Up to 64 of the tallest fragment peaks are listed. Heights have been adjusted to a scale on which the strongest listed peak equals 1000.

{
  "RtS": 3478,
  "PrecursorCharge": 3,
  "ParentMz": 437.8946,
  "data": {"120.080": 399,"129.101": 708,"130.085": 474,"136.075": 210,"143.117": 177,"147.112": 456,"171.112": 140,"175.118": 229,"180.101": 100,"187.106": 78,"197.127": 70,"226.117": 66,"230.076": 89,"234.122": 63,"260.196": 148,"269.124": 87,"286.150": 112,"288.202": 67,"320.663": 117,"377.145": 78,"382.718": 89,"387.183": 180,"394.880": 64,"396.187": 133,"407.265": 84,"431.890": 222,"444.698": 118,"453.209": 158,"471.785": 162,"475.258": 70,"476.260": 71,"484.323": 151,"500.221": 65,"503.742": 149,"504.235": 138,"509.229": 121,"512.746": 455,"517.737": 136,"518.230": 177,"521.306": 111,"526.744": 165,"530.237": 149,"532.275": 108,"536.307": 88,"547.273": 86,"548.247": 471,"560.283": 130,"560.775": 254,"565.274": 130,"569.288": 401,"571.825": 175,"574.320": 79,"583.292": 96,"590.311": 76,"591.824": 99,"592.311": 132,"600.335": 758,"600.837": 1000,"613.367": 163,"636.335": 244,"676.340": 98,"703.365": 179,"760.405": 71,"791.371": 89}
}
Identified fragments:
147.112: y1 +K
260.196: y2 +I
407.265: y3 +F
521.306: y4 +N
636.335: y5 +D
382.718: y6++ +K
591.824: y9++ +RFD
394.880: y9+++
286.150: b2 +ER
548.247: b4 +FD
676.340: b5 +K
791.371: b6 +D
396.187: b6++
453.209: b7++ +N
526.744: b8++ +F
583.292: b9++ +I
129.101: y1-H2O
130.085: y1-NH3
269.124: b2-NH3
530.237: b4-H2O
387.183: b6-H2O++
444.698: b7-NH3++
517.737: b8-H2O++
518.230: b8-NH3++
431.890: precursor-H2O+++
377.145: int DNF
120.080: imm(F)
Proposed sequence: ERFDKDNFIK
P(correct): 99%
Not ruled out: none found
Calculated mass: 1310.6619 Da
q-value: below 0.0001
Measured neutral mass: 1310.662 Da
Residues the ladder does not order: F3-D4

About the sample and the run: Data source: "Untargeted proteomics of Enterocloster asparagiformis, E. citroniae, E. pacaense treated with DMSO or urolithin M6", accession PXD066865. Cleaved with trypsin. Instrument | Orbitrap Fusion.